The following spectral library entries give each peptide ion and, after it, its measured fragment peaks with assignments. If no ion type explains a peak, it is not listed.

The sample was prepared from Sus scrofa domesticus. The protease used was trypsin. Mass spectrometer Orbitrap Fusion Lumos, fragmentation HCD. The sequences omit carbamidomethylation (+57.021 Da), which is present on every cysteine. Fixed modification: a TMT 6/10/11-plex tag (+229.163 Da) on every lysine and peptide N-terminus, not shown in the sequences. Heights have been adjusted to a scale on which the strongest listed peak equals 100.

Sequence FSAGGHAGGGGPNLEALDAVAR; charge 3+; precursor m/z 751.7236
BEGIN PEAKS
649.350 [100.0] b(5)
416.261 [40.6] y(4)
110.071 [40.1] imm(H)
393.708 [31.9] b(6) 2+
230.170 [27.7] intact tag
592.329 [26.0] b(4)
715.409 [16.9] y(7)
175.119 [16.1] y(1)
844.451 [13.8] y(8)
621.356 [13.3] a(5)
758.414 [11.9] a(6)
786.409 [11.8] b(6)
543.270 [10.3] b(11) 2+
212.103 [9.9] internal PN
535.308 [9.7] b(3)
457.738 [9.4] b(8) 2+
648.818 [9.1] b(13) 2+
957.534 [8.6] y(9)
514.759 [8.6] b(10) 2+
229.129 [8.4] y(2)-NH3
464.271 [8.3] b(2)
1396.714 [8.0] y(15)
377.239 [7.8] b(1)
429.227 [7.7] b(7) 2+
531.288 [7.7] y(5)
486.249 [6.4] b(9) 2+
300.155 [6.2] internal ALD
644.372 [6.0] y(6)
1168.629 [4.6] y(11)
857.445 [4.6] b(7)
1071.577 [4.2] y(10)
246.156 [3.9] y(2)
349.243 [3.8] a(1)
826.440 [3.8] y(8)-H2O
1467.750 [3.5] y(16)
1225.651 [3.3] y(12)
507.313 [3.3] a(3)
371.192 [3.3] internal ALDA
158.092 [3.2] y(1)-NH3
325.187 [3.0] internal PNL
269.124 [2.9] internal GPN
120.081 [2.8] imm(F)
514.262 [2.7] y(5)-NH3
705.359 [2.7] b(14) 2+
1339.694 [2.6] y(14)
971.489 [2.6] b(9)
1054.552 [2.5] y(10)-NH3
357.177 [2.5] internal NLE
1028.510 [2.5] b(10)
345.224 [2.4] y(3)
END PEAKS
Match probability: 99%